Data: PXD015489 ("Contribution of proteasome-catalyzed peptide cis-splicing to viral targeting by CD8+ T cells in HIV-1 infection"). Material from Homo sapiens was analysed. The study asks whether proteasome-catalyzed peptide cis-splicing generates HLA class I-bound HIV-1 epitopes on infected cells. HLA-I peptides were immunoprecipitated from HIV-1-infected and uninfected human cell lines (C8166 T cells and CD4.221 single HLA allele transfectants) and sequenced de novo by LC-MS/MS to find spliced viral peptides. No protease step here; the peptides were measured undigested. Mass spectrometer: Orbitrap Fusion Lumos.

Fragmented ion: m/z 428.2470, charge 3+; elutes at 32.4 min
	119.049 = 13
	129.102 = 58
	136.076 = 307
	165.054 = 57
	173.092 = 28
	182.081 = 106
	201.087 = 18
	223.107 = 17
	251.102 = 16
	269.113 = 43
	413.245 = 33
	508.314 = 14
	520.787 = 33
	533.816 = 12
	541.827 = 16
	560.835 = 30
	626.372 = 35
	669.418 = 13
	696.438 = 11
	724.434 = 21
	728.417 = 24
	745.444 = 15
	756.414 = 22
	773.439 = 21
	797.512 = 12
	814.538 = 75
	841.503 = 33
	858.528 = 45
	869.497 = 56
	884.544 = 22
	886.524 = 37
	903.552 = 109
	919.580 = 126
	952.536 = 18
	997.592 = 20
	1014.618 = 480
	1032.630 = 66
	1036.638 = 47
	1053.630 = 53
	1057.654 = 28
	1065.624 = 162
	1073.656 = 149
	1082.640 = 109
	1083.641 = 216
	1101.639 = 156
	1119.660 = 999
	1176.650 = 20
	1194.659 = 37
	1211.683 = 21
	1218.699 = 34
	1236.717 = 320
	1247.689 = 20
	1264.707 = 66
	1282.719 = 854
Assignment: AEIRRFIKSY
Probability correct: 99%
Mods: none | Monoisotopic mass: 1281.7194 Da | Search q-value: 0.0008 | Measured neutral mass: 1281.719 Da | Order not fixed by the main ion series: I3-R5
Identified fragments:
y1 +Y	182.081
y2 +S	269.113
y8	1082.640
y8^2+	541.827
y9 +E	1211.683
b2 +AE	201.087
b5 +IRR	626.372
b6 +F	773.439
b7 +I	886.524
b8 +K	1014.618
y2-H2O	251.102
y7-NH3	952.536
y8-NH3	1065.624
y9-NH3	1194.659
b6-NH3	756.414
b7-NH3	869.497
b8-NH3	997.592
b9-H2O	1083.641
a2	173.092
a6	745.444
a7	858.528
parent	1282.719
immonium Y	136.076